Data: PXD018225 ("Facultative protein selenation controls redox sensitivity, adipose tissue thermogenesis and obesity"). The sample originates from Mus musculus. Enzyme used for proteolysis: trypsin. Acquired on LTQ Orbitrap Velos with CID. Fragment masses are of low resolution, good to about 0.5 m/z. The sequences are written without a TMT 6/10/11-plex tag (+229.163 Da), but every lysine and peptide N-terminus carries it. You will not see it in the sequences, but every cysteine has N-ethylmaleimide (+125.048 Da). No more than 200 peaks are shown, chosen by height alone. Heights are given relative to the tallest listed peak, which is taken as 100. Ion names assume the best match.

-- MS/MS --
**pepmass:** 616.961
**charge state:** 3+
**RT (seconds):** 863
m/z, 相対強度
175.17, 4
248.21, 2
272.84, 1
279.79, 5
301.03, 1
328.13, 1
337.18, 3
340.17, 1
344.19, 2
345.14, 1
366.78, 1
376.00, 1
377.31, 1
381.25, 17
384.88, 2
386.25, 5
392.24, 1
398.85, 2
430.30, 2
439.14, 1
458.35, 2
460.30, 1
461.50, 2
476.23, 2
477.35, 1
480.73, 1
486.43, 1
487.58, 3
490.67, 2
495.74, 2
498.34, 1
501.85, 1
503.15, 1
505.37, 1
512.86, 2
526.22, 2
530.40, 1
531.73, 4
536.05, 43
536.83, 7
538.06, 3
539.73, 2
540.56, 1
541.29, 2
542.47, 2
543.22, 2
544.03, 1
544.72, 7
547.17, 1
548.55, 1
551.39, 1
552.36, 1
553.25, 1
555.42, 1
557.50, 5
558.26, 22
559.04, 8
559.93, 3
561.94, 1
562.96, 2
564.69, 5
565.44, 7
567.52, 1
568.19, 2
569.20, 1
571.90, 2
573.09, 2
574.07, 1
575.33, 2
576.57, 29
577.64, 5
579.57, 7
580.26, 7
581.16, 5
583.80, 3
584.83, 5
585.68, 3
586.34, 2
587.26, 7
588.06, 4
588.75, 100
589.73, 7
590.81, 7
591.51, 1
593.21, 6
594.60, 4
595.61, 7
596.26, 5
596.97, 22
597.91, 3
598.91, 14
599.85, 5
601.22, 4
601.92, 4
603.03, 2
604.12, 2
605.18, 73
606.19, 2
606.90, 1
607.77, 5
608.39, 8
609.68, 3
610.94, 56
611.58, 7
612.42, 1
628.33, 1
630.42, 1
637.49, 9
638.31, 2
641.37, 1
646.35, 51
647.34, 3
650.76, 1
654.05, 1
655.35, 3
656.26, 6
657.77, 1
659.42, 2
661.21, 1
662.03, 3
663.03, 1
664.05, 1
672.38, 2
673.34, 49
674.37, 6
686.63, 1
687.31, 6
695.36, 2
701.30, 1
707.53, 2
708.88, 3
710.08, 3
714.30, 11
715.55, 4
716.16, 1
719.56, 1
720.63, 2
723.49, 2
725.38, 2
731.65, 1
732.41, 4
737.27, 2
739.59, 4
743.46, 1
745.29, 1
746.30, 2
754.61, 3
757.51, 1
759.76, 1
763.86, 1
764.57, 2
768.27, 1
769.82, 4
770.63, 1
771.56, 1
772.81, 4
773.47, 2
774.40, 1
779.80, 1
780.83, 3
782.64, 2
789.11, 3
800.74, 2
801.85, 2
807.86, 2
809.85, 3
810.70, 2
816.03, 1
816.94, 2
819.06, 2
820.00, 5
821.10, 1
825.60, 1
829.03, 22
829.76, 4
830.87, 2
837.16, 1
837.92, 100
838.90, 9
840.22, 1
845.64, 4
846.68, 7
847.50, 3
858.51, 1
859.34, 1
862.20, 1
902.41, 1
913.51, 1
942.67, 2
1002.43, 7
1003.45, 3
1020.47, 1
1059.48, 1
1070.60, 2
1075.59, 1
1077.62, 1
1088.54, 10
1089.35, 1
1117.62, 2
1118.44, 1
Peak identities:
- y1 +R, 175.17
- y3 +WD, 476.23
- y4 +E, 605.18
- y5(2+) +R, 381.25
- y8(2+) +WND, 588.75
- y9(2+) +D, 646.35
- b1 +R, 386.25
- b3 +GD, 558.26
- b4 +D, 673.34
- b7 +WND, 1088.54
- b11(2+), 837.92
- y9-H2O(2+), 637.49
- b7-H2O(2+), 536.05
- b11-H2O(2+), 829.03
- p-H2O(3+), 610.94
- y4+i, 606.19
- b4+i, 674.37
- b7+i, 1089.35
What it could be:
* RGDDWNDREWDR [almost certain]
Elemental formula: C75[13C]4H114N25[15N]O26; Calculated monoisotopic mass: 1847.8502 Da; Share of listed intensity explained: 52%; Bond coverage: 7 of 11; Source protein: Serrate RNA effector molecule homolog (Srrt, Q99MR6); Protein's organism: Mus musculus